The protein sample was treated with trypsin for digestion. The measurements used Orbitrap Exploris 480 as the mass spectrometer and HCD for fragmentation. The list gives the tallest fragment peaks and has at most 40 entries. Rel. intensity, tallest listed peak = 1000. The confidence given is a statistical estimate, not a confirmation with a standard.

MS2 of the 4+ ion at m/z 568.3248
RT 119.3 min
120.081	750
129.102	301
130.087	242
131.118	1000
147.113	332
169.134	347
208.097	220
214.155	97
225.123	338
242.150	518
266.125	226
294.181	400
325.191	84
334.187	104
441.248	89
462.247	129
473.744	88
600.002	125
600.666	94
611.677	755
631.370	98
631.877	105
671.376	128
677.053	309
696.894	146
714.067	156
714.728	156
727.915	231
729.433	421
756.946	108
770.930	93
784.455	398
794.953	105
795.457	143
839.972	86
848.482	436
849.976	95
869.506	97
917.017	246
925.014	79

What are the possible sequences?
LQPVHQILTLRTALNMFFK
ID confidence: secure
Lower-ranked matches: -

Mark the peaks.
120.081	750 immonium F
129.102	301 y1-H2O
130.087	242 y1-NH3
131.118	1000 n/a
147.113	332 y1
169.134	347 n/a
208.097	220 n/a
214.155	97 a2
225.123	338 b2-NH3
242.150	518 b2
266.125	226 internal HQ
294.181	400 y2
325.191	84 n/a
334.187	104 internal PVH
441.248	89 y3
462.247	129 internal QPVH
473.744	88 n/a
600.002	125 n/a
600.666	94 n/a
611.677	755 y15+++
631.370	98 n/a
631.877	105 n/a
671.376	128 y11++
677.053	309 y17+++
696.894	146 n/a
714.067	156 n/a
714.728	156 n/a
727.915	231 y12++
729.433	421 n/a
756.946	108 n/a
770.930	93 n/a
784.455	398 y13++
794.953	105 n/a
795.457	143 n/a
839.972	86 y14-NH3++
848.482	436 y14++
849.976	95 n/a
869.506	97 n/a
917.017	246 y15++
925.014	79 n/a

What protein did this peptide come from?
Coatomer subunit alpha (LOC113495443, A0A7E5VNQ1), residues 1109 to 1127.

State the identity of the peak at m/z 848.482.
m/z 848.482 is labelled y14++, which refers to the last 14 residues (QILTLRTALNMFFK), charge 2+.

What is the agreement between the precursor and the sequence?
Error in ppm: -3.0 (calculated m/z 568.3265).